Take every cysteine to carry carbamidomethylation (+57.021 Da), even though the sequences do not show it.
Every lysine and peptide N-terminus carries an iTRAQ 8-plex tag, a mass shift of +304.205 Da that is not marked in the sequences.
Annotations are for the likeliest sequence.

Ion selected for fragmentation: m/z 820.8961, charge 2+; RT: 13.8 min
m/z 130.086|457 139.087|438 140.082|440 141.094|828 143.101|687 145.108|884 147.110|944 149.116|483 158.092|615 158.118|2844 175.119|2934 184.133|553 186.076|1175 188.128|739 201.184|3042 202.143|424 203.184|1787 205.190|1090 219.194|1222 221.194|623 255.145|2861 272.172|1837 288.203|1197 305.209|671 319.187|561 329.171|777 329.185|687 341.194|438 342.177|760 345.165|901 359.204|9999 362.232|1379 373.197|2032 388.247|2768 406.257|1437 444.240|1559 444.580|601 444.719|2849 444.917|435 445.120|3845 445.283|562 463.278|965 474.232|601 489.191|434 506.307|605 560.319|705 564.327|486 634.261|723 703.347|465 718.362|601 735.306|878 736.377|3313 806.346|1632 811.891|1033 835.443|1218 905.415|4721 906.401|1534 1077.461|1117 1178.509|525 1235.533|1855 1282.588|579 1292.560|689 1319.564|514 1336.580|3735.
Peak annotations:
175.12  y(1) +R
272.17  y(2) +P
359.20  y(3) +S
474.23  y(4) +D
634.26  y(5) +C
735.31  y(6) +T
806.35  y(7) +A
905.42  y(8) +V
1077.46  y(10) +GD
1178.51  y(11) +T
1235.53  y(12) +G
406.26  b(1) +T
463.28  b(2) +G
564.33  b(3) +T
736.38  b(5) +GD
835.44  b(6) +V
1282.59  b(10)
158.09  y(1)-NH3
255.15  y(2)-NH3
341.19  y(3)-H2O
342.18  y(3)-NH3
718.36  b(5)-H2O
811.89  parent-H2O++
305.21  tag ion
Likeliest peptide: TGTGDVATCDSPR
Posterior probability: 99%
Lower-ranked matches: none close
Mods: only the fixed ones | Formula: C58[13C]7H109N20[15N]O26S | Calculated mass: 1639.7779 Da | Precursor error: -0.1 ppm | Share of listed intensity explained: 47% | Bonds covered: 11 of 12 | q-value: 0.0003 | Source protein: Rho guanine nucleotide exchange factor 12 (Arhgef12, Q5BMA6) | Location: 1319-1331 | Precursor neutral mass: 1639.778 Da | Residues the ladder does not order: G4-D5

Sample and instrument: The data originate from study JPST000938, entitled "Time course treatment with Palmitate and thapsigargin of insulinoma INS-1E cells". The sample was taken from Rattus rattus. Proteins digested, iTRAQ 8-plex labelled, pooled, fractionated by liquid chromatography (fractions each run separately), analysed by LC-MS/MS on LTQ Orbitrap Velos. Recorded for this sample: material: INS-1E insulinoma cells; strain: INS-1E. Protease: trypsin. These are HCD spectra acquired on LTQ Orbitrap Velos.